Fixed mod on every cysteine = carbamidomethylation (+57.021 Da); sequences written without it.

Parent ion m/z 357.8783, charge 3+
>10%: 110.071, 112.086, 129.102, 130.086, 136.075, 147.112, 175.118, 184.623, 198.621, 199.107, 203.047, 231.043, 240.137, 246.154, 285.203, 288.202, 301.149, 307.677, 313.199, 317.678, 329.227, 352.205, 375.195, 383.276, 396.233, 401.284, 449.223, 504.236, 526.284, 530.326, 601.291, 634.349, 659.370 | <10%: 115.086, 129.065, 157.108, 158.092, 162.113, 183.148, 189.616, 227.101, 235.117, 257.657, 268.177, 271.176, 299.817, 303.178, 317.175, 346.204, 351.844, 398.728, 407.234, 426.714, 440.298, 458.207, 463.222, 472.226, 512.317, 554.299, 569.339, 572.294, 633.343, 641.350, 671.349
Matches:
#1 RKQEELLR - 99%
Modified residues: none; Elemental formula: C45H82N16O14; Monoisotopic mass: 1070.6196 Da; Error: -6.1 ppm; Cleavages seen: 6 of 7; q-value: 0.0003; Source protein: GRB10-interacting GYF protein 2 (GIGYF2, Q6Y7W6); Location: 834-841; Order not shown by the fragments: R1-K2
Peak identities:
- 175.118: y1
- 288.202: y2
- 401.284: y3
- 530.326: y4
- 659.370: y5
- 285.203: b2
- 671.349: b5
- 157.108: y1-H2O
- 158.092: y1-NH3
- 271.176: y2-NH3
- 383.276: y3-H2O
- 512.317: y4-H2O
- 268.177: b2-NH3
- 396.233: b3-NH3
- 198.621: b3-NH3++
- 352.205: prec-NH3+++
- 112.086: imm. R-NH3

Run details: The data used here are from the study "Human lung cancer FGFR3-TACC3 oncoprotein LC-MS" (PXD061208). Species sampled: Homo sapiens. Recorded for this sample: strain: A549; material: cell lysate immunoprecipitate; genotype: FGFR3 overexpression; extract: anti-FLAG immunoprecipitation. The digestion used trypsin. Spectra were recorded on Orbitrap Exploris 480 using HCD fragmentation.